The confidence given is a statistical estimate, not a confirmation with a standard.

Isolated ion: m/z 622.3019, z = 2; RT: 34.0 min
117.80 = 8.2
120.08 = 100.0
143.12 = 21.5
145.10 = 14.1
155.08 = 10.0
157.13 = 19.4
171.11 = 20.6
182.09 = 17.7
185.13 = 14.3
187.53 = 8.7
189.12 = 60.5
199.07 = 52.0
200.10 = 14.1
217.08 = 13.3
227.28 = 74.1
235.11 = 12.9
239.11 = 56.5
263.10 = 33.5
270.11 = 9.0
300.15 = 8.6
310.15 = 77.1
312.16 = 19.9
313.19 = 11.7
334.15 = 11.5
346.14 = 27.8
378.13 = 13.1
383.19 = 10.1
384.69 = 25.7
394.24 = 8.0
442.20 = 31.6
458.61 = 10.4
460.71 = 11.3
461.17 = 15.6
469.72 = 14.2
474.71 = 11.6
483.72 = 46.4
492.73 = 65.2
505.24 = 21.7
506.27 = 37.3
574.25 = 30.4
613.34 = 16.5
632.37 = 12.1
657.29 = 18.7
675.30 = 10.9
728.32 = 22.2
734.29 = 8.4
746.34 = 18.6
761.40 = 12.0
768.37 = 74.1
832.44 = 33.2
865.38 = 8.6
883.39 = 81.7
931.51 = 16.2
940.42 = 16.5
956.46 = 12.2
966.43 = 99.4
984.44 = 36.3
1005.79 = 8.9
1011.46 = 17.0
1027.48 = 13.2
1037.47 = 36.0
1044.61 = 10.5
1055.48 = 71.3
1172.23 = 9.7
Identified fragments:
189.12	y2 +VA
239.11	b2 +TH
310.15	b3 +A
506.27	b5 +PV
768.37	b7 +DF
384.69	b7^2+
883.39	b8 +D
442.20	b8^2+
984.44	b9 +T
492.73	b9^2+
1055.48	b10 +A
171.11	y2-18
865.38	b8-18
966.43	b9-18
483.72	b9-18^2+
1037.47	b10-18
199.07	int DT-18
217.08	int DT
235.11	int DF-28
263.10	int DF
312.16	int PVD
378.13	int DFD
383.19	int APVD
574.25	int PVDFD
675.30	int PVDFDT
120.08	F immonium
Interpretation: THAPVDFDTAVA
Conf.: confident, 99%
Modified residues: none
Monoisotopic mass: 1242.5881 Da
Bonds covered: 7 of 11
Observed mass: 1242.589 Da
Termini: one end was not made by the enzyme
Order not fixed by the main ion series: T1-H2, P4-V5, D6-F7, V11-A12

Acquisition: Protein cleavage by trypsin. Fragmented by HCD.